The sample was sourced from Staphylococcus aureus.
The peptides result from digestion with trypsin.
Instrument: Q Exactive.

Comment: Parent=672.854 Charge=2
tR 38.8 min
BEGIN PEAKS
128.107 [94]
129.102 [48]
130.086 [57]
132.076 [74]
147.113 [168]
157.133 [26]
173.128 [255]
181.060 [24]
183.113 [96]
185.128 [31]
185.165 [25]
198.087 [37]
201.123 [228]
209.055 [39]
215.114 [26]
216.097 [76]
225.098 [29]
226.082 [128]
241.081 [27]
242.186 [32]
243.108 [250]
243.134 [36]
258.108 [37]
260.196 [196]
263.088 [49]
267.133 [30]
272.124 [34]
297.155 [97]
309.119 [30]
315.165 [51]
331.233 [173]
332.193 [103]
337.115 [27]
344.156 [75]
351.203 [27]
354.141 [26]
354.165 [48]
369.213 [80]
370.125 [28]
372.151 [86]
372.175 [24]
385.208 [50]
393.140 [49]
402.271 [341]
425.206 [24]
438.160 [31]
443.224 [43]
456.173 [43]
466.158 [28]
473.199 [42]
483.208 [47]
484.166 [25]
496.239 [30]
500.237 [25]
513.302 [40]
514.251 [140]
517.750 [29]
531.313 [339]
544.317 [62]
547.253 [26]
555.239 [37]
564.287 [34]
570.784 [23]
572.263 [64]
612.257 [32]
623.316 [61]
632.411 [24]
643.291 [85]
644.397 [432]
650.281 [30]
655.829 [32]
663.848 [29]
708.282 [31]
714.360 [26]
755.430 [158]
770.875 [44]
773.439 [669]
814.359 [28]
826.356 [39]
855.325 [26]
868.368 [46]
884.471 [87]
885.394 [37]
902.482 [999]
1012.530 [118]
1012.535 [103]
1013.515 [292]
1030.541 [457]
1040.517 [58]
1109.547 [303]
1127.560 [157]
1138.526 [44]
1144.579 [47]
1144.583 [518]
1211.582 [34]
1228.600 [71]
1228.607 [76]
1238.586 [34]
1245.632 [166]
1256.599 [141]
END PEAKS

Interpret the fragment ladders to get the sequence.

The precursor, m/z 672.854 with charge state 2+, has neutral mass 1343.693 Da.

Starting from water plus a proton (19.018), the y series reads from the C-terminus:
y1 147.113: +128.095 = K
y2 260.196: +113.083 = L/I
y3 331.233: +71.037 = A
y4 402.271: +71.038 = A
y5 531.313: +129.042 = E
y6 644.397: +113.084 = L/I
y7 773.439: +129.042 = E
y8 902.482: +129.043 = E
y9 1030.541: +128.059 = Q
y10 1144.583: +114.042 = N
y11 1245.632: +101.049 = T
Final y -> MH+: 99.07 = V

b ions, from the N-terminus, starting at a proton (1.007):
b2 201.123: +200.116 = possibly L/I + S, or T + V
b3 315.165: +114.042 = N
b4 443.224: +128.059 = Q
b5 572.263: +129.039 = E

Result: VTNQEELEAAIK, 1343.693 Da (calculated). Note that the steps do not separate L from I.

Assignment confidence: confident, 99%
Fragment assignments:
y_1-18 129.102
y_1-17 130.086
y_1 147.113
internal-AI-28 157.133
a_2 173.128
b_2-18 183.113
internal-AI 185.128
internal-TN-18 198.087
b_2 201.123
internal-NQ-28 215.114
internal-TN 216.097
y_2-18 242.186
internal-NQ 243.108
internal-EL 243.134
internal-QE 258.108
y_2 260.196
internal-EAA 272.124
b_3-18 297.155
b_3 315.165
y_3 331.233
internal-TNQ 344.156
internal-NQE-18 354.141
internal-EEL-18 354.165
internal-NQE 372.151
internal-EEL 372.175
internal-LEAA 385.208
y_4 402.271
b_4 443.224
internal-TNQE 473.199
internal-QEEL 500.237
y_5-18 513.302
y_5 531.313
b_5-17 555.239
y_10-17^2 564.287
b_5 572.263
y_11^2 623.316
y_6 644.397
prec-18^2 663.848
y_7-18 755.430
y_7 773.439
y_8-18 884.471
y_8 902.482
y_9-18 1012.530
y_9-17 1013.515
y_9 1030.541
y_10-17 1127.560
y_10 1144.583
y_11-17 1228.607
y_11 1245.632